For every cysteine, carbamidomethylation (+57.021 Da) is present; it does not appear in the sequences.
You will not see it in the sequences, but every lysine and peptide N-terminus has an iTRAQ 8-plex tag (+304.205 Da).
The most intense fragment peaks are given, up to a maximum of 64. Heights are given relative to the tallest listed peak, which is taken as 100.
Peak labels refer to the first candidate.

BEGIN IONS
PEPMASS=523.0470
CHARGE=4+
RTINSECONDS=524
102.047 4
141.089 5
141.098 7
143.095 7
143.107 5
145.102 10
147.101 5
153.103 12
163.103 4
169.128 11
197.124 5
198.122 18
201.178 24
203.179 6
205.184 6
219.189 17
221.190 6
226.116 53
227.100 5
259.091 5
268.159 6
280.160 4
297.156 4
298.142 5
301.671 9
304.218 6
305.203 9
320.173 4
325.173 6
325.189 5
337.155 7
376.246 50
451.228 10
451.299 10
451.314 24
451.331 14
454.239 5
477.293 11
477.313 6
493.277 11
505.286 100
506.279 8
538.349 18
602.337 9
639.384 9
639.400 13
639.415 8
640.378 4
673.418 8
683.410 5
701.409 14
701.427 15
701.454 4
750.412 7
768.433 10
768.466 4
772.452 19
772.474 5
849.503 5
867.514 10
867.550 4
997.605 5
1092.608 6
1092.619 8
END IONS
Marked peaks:
- y1 +K, 451.314
- y2 +S, 538.349
- y3 +T, 639.400
- y4 +E, 768.433
- y5 +V, 867.514
- y7 +PQ, 1092.619
- b1 +A, 376.246
- b2 +E, 505.286
- b3 +P, 602.337
- b4 +V, 701.409
- b5 +A, 772.452
- y4-H2O, 750.412
- y5-H2O, 849.503
- b4-H2O, 683.410
- a2, 477.293
- a4, 673.418
- int PQ-CO, 198.122
- int PQ, 226.116
- int EP, 227.100
- int PQPQ, 451.228
- int PVAPQ, 493.277
Candidate sequences:
1. AEPVAPQPQVETSK (99%)
Formula: C78[13C]14H153N23[15N]2O29; Calculated mass: 2088.1676 Da; Error: -4.2 ppm; Matched intensity: 56%; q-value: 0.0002; Precursor neutral mass: 2088.159 Da

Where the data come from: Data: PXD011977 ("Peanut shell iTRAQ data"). The sample material stems from Arachis hypogaea. Proteolysis: trypsin. The instrument used was TripleTOF 5600.